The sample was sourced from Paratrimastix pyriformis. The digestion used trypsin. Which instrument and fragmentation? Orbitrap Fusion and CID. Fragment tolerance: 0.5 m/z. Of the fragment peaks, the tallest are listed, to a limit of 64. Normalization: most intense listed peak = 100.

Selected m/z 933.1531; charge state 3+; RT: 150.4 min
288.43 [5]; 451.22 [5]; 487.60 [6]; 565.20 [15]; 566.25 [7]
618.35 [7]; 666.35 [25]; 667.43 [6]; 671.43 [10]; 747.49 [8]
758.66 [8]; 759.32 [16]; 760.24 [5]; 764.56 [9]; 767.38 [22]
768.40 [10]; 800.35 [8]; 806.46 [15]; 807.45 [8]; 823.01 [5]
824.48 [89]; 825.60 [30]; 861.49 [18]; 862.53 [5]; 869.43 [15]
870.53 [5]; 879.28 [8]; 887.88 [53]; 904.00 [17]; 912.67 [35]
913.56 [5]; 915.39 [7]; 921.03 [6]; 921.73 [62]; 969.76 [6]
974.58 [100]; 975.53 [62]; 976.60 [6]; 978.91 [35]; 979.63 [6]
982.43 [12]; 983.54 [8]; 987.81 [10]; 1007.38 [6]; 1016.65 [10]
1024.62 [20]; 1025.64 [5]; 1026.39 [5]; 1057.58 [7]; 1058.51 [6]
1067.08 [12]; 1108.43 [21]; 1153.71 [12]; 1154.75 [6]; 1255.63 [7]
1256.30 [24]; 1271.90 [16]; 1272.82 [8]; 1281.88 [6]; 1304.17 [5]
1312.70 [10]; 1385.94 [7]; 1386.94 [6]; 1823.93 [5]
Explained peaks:
mz,ion
451.22,y3 +YLR
565.20,y4 +N
666.35,y5 +T
767.38,y6 +T
824.48,y7 +G
1024.62,y9 +SI
1153.71,y10 +E
1823.93,y16
912.67,y16²⁺
1026.39,y18²⁺ +NI
618.35,b4
747.49,b5 +E
861.49,b6 +N
974.58,b7 +I
1271.90,b10 +PSL
1385.94,b11 +N
759.32,b12²⁺ +M
823.01,b13²⁺ +Q
887.88,b14²⁺ +E
987.81,b16²⁺ +SI
1255.63,b21²⁺
806.46,y7-H2O
978.91,b16-H2O²⁺
1057.58,b18-H2O²⁺
566.25,y4 isotope
667.43,y5 isotope
768.40,y6 isotope
825.60,y7 isotope
862.53,b6 isotope
975.53,b7 isotope
1025.64,y9 isotope
1154.75,y10 isotope
1272.82,b10 isotope
1386.94,b11 isotope
ID: [+229.1629]-AGFLENIPSLNMQESIGTTNYLR (99%)
PTMs: a TMT 6/10/11-plex tag on the N-terminus | Mass error: +2.0 ppm | Species: Paratrimastix pyriformis | Measured neutral mass: 2796.437 Da | Residues the ladder does not order: A1-L4, P8-L10, S15-I16, L22-R23